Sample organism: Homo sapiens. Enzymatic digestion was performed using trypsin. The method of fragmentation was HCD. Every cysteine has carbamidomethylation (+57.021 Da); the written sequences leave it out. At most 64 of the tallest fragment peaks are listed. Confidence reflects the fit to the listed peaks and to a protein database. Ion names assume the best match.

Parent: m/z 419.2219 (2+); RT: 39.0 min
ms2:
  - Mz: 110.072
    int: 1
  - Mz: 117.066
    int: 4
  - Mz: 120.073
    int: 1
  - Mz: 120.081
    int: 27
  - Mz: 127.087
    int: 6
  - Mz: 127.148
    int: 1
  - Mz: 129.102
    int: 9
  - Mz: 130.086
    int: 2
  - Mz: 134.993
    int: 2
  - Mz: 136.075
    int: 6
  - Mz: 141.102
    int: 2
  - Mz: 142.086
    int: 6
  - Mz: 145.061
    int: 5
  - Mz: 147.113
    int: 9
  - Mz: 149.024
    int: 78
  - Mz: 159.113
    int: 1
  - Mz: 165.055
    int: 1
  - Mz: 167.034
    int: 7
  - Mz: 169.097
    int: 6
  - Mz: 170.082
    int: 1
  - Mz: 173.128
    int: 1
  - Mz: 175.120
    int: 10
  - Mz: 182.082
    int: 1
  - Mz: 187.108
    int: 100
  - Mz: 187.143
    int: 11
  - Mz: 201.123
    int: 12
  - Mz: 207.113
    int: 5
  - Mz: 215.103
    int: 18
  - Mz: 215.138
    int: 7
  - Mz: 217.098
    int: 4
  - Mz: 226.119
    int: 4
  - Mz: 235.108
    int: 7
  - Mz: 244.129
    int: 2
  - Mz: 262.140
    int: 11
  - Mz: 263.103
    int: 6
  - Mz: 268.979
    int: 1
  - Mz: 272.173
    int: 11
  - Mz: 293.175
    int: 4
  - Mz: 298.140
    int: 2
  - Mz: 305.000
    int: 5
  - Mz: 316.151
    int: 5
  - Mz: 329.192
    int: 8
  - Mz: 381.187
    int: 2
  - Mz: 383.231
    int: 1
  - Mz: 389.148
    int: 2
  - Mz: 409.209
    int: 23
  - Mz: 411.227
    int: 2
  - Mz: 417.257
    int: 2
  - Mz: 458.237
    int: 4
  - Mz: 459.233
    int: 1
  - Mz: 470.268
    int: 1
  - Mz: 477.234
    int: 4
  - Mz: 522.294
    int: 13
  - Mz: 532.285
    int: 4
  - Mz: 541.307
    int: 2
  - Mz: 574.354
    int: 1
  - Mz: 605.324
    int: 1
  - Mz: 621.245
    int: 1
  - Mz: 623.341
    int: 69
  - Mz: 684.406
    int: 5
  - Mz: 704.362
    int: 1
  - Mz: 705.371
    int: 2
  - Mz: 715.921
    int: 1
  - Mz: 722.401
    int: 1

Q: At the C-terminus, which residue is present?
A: Residue: lysine (K).

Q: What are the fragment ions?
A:
147.113: y1
262.140: y2
409.209: y3
522.294: y4
623.341: y5
215.103: b2
316.151: b3
129.102: y1-H2O
130.086: y1-NH3
244.129: y2-H2O
605.324: y5-H2O
298.140: b3-H2O
411.227: b4-H2O
187.108: a2
173.128: internal VT-CO
187.143: internal TI-CO
201.123: internal VT
215.138: internal TI
235.108: internal FD-CO
263.103: internal FD
477.234: internal TIFD
120.081: imm F

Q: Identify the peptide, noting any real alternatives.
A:
1) DVTIFDK 0.99

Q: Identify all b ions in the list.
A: b2 and b3.

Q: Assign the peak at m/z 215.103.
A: The ion b2 gives the peak at m/z 215.103; it corresponds to the first 2 residues (DV), charge 1+.